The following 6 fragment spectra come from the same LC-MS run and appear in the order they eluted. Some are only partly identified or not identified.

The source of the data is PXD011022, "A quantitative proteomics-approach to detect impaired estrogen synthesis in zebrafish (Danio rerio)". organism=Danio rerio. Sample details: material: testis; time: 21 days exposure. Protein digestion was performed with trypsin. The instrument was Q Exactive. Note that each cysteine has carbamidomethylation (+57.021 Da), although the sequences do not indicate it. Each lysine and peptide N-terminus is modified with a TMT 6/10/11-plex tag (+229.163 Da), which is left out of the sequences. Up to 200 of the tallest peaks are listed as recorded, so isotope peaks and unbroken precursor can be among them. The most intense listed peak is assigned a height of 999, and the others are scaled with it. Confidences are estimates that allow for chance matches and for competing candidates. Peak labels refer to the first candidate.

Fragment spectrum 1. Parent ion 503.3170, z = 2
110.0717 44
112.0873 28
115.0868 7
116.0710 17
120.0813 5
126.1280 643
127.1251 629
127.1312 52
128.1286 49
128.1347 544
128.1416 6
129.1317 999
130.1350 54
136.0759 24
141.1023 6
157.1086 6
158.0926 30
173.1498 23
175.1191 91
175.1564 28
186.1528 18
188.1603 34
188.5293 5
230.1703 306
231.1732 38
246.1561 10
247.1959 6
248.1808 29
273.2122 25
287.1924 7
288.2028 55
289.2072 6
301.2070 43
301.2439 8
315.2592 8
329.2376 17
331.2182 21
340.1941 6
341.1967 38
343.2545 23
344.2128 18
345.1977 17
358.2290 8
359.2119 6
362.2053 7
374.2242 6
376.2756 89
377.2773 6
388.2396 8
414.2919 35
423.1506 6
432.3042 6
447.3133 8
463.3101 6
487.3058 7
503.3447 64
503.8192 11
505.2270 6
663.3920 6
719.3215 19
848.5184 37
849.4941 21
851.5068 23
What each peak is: none
Best hit: no reliable match

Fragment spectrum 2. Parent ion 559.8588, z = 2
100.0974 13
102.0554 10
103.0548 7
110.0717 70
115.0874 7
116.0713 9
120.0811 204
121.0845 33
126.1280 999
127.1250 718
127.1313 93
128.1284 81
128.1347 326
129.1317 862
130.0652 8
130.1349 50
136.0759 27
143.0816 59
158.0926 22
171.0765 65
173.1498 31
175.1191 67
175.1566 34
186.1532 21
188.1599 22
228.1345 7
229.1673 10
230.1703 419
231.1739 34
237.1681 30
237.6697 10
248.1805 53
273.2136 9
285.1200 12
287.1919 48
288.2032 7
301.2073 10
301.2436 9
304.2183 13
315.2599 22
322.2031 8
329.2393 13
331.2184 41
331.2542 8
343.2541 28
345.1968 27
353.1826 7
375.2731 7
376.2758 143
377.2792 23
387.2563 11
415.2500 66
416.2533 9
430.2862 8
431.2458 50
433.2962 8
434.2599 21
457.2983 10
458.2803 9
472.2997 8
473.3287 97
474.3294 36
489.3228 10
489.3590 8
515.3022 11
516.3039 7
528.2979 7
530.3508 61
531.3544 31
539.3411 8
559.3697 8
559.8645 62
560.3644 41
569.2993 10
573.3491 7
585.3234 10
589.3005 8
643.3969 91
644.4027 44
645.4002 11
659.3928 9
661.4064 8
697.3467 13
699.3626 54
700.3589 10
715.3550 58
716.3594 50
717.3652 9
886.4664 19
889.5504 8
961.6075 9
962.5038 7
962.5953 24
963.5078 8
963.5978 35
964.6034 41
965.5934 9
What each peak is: none
Best hit: none found

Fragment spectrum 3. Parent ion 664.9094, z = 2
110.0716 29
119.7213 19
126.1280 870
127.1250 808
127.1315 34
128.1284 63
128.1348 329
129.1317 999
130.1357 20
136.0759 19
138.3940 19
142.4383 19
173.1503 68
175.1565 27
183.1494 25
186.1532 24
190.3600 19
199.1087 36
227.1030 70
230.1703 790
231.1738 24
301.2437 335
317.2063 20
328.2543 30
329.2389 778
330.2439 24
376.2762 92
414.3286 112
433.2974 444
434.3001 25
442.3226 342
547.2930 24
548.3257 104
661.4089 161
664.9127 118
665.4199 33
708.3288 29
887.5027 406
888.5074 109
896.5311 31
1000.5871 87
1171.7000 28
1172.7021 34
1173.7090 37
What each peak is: none
Best hit: none found

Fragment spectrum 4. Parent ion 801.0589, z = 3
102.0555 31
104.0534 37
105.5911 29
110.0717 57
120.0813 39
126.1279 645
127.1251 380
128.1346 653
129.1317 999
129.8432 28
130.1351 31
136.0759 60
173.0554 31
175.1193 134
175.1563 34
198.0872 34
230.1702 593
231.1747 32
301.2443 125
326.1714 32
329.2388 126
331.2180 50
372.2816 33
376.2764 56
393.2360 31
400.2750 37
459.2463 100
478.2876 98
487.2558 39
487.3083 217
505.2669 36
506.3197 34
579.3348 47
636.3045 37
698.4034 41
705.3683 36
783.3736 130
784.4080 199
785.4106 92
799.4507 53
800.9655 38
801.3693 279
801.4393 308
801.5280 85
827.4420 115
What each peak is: 102.06 imm E, 104.05 imm M, 110.07 imm H, 120.08 imm F, 126.13 tag reporter, 127.13 tag reporter, 128.13 tag reporter, 129.13 tag reporter, 130.14 tag reporter, 175.12 y_1, 230.17 cleaved tag, 231.17 cleaved tag iso1, 326.17 int(PLD), 372.28 a_2, 400.28 b_2, 459.25 y_3, 487.31 b_3, 698.40 b_6, 784.41 y_6, 785.41 y_6 iso1, 799.45 a_7, 827.44 b_7
Best hit: GLSPGGENTDMESIPLDFHR
Probability: 0.90
Modified residues: only the fixed ones

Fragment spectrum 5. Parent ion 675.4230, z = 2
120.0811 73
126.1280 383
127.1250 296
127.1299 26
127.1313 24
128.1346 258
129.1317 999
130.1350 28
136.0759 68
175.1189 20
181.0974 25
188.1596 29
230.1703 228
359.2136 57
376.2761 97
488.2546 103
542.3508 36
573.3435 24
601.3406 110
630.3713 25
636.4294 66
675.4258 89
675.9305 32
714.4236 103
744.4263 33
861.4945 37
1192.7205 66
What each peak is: 120.08 imm F, 126.13 tag reporter, 127.13 tag reporter, 127.13 tag reporter, 127.13 tag reporter, 128.13 tag reporter, 129.13 tag reporter, 130.14 tag reporter, 230.17 cleaved tag, 359.21 b_1, 376.28 y_1, 488.25 b_2, 573.34 a_3, 601.34 b_3, 636.43 y_3, 675.43 precursor++, 675.93 precursor++ iso1, 714.42 b_4, 861.49 b_5
Best hit: EELIFLK
Probability: 0.45
Other contenders: EELLFLK, 0.45
The I/L forms fit the peaks equally well.

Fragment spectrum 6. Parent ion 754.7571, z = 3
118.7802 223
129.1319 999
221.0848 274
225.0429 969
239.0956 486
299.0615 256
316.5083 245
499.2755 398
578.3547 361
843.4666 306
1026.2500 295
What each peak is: 129.13 tag reporter, 578.35 y_3, 843.47 b_5
Best hit: LLEEETAATIAAIEAMK
Probability: 0.60